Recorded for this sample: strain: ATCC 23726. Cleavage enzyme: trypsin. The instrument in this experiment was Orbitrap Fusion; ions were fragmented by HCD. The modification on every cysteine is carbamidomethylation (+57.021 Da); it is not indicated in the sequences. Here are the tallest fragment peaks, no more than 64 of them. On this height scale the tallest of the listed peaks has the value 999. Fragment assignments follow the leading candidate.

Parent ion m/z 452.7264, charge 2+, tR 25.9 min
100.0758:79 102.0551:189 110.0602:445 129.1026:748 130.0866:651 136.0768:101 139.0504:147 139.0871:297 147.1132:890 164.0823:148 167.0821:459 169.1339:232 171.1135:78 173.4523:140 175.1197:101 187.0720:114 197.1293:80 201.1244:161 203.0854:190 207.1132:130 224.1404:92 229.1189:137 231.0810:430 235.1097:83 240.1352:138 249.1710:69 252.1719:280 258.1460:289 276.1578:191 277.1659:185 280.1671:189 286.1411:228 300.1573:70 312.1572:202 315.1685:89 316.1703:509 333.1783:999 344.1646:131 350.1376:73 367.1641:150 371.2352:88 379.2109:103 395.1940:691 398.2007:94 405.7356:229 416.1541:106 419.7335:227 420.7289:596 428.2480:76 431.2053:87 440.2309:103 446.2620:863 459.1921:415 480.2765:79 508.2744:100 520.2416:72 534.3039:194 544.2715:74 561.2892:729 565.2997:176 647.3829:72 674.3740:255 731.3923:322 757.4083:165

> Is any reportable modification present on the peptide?
Yes. Mods: acetylation on the N-terminus.

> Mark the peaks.
147.1132 y1, 276.1578 y2, 333.1783 y3, 446.2620 y4, 561.2892 y5, 674.3740 y6, 731.3923 y7, 231.0810 b2, 344.1646 b3, 459.1921 b4, 129.1026 y1-H2O, 130.0866 y1-NH3, 258.1460 y2-H2O, 315.1685 y3-H2O, 428.2480 y4-H2O, 203.0854 a2, 316.1703 a3, 171.1135 GL internal, 187.0720 GE internal, 201.1244 LD-CO internal, 229.1189 LD internal, 286.1411 GLD internal, 300.1573 IGE internal, 102.0551 imm. E

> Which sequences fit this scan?
#1 (ac)-MGLDIGEK	0.90